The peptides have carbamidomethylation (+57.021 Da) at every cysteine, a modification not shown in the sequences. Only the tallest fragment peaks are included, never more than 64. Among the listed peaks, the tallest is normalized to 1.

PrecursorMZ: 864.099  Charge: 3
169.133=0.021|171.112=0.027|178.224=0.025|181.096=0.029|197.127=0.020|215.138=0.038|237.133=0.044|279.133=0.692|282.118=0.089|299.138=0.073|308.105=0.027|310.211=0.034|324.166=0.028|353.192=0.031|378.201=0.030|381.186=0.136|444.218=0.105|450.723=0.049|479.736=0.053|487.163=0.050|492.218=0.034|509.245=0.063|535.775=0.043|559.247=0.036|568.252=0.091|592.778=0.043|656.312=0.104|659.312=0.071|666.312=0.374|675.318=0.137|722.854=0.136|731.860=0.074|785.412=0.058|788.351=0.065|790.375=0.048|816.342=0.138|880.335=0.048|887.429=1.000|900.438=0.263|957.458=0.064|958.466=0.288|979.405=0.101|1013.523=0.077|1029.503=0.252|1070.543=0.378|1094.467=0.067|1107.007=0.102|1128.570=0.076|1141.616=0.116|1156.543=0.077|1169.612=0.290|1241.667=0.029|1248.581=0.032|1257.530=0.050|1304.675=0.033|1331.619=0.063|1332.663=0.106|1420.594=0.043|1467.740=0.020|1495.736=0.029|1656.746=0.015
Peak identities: y9+ (790.375), y10+ +P (887.429), y10++ (444.218), y11+ +A (958.466), y11++ (479.736), y12+ +A (1029.503), y13+ +V (1128.570), b2+ +FC (308.105), b9++ (568.252), b10+ +L (1248.581), b11++ +T (675.318), b12++ +L (731.860), b9-H2O++ (559.247), b11-H2O+ (1331.619), b11-H2O++ (666.312), b12-H2O++ (722.854), internal VA (171.112), internal TL-H2O (197.127), internal TL (215.138)
Candidate sequences:
1. FCCRPEATLLTLVAAPTGGGNAGTR [0.90]
Modifications: only the fixed ones
Calculated monoisotopic mass: 2589.2792 Da
Bond coverage: 9 of 24
Observed mass: 2589.275 Da
Residues whose order the peaks leave open: F1-C2, C3-L9, T17-R25

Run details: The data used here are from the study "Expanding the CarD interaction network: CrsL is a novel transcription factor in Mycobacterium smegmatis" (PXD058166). This sample is of Mycolicibacterium smegmatis origin. Conditions of this sample: material: cells; genotype: ApeB-FLAG; treatment: anhydrotetracycline induction; dose: 10 ng/mL anhydrotetracycline; time: stationary phase (24 h); medium: Middlebrook 7H9 with 0.2% glycerol and 0.05% Tween 80; extract: anti-FLAG immunoprecipitation eluate. Cleavage enzyme: trypsin. Peptides were fragmented with HCD and the spectra were recorded on Orbitrap Fusion Lumos.